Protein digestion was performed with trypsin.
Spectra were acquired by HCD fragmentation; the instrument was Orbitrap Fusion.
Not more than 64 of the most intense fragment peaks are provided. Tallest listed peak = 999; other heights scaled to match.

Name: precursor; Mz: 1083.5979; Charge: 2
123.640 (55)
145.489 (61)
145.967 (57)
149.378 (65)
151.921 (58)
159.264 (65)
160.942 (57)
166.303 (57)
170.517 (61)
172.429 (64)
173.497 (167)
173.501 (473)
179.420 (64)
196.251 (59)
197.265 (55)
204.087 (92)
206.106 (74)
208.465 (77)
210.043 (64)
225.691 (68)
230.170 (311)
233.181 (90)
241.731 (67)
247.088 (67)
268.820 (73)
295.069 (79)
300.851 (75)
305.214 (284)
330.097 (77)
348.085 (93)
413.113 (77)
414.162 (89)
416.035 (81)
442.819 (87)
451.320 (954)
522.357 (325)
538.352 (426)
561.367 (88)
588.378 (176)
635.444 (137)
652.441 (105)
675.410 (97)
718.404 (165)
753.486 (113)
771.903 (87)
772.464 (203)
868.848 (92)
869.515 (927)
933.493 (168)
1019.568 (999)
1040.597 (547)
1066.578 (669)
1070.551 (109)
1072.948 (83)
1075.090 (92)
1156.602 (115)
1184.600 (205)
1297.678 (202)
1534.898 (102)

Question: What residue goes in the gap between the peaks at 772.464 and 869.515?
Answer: That is a gap of 97.051, so it matches proline (P) (residue mass 97.053).

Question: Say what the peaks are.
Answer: y1 +K[TMTpro] 451.320, y2 +H 588.378, y3 +S 675.410, y4 +P 772.464, y5 +P 869.515, b4 718.404, b6 +TN 933.493, b7 +H 1070.551, b8 +N 1184.600, b9 +L 1297.678, a3 561.367, a8 1156.602, prec-NH3^2+ 1075.090, intact tag 305.214

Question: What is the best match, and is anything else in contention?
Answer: [TMTpro]-GNIETNHNLPPSHK[TMTpro] (99%)

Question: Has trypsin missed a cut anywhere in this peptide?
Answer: It has none.